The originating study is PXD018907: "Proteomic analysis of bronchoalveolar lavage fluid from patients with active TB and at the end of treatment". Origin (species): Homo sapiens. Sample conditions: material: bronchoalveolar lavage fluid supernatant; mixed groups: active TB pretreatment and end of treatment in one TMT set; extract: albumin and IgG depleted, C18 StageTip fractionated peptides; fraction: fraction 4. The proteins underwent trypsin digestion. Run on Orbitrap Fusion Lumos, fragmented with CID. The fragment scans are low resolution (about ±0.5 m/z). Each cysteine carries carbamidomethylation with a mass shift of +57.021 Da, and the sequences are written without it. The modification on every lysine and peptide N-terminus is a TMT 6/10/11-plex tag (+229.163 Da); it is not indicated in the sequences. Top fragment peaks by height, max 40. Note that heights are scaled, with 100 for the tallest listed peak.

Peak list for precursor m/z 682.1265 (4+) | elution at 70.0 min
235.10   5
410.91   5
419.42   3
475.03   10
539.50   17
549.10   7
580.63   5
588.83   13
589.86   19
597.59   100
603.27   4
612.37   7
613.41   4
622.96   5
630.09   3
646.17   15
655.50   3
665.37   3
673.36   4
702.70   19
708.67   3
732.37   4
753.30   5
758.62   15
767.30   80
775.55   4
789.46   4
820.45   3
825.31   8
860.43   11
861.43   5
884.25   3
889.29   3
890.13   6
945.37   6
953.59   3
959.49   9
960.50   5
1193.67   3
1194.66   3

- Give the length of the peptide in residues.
  It has 22 residues.

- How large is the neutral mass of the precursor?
  Mass (neutral) 2724.477 Da, computed as (m/z − 1.00728) × 4.

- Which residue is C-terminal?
  The residue is arginine (R).

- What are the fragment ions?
  m/z 603.27: y5
m/z 732.37: y6
m/z 860.43: y7
m/z 959.49: y8
m/z 1193.67: y10
m/z 597.59: y10²⁺
m/z 775.55: y13²⁺
m/z 825.31: y14²⁺
m/z 889.29: y15²⁺
m/z 953.59: y16²⁺
m/z 612.37: b4
m/z 820.45: b6
m/z 410.91: b6²⁺
m/z 475.03: b7²⁺
m/z 539.50: b8²⁺
m/z 588.83: b9²⁺
m/z 646.17: b10²⁺
m/z 767.30: b12²⁺
m/z 884.25: b14²⁺
m/z 589.86: b14³⁺
m/z 861.43: y7+i
m/z 960.50: y8+i
m/z 1194.66: y10+i

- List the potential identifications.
  VILGAHQEVNLEPHVQEIEVSR
Confidence: firm, 99%
Other possibilities: none